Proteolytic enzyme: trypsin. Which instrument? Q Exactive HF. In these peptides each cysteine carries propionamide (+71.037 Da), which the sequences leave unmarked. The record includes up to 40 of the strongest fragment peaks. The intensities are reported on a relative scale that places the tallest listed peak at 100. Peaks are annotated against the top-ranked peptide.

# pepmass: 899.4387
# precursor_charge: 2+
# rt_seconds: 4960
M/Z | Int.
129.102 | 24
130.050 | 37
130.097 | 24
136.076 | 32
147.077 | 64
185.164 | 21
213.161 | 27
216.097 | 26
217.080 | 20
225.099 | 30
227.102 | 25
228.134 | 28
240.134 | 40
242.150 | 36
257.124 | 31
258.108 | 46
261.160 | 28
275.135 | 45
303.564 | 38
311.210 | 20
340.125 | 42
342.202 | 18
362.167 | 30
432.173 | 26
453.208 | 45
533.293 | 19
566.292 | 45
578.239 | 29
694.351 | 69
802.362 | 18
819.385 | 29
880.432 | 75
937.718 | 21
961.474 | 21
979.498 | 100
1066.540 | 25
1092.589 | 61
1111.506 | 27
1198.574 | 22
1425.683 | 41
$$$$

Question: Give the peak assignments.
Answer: 147.077 -> y1, 275.135 -> y2, 362.167 -> y3, 578.239 -> y5, 819.385 -> y7, 225.099 -> b2, 340.125 -> b3, 453.208 -> b4, 566.292 -> b5, 694.351 -> b6, 880.432 -> b7, 979.498 -> b8, 1092.589 -> b9, 130.050 -> y1-17, 257.124 -> y2-18, 258.108 -> y2-17, 802.362 -> y7-17, 185.164 -> int(VL-28), 213.161 -> int(VL), 216.097 -> int(SQ), 217.080 -> int(TD), 242.150 -> int(LQ), 342.202 -> int(DIL), 432.173 -> int(QTDS)

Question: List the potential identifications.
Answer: SHDILQWVLQTDSQQ
Match confidence: secure
Competing matches: none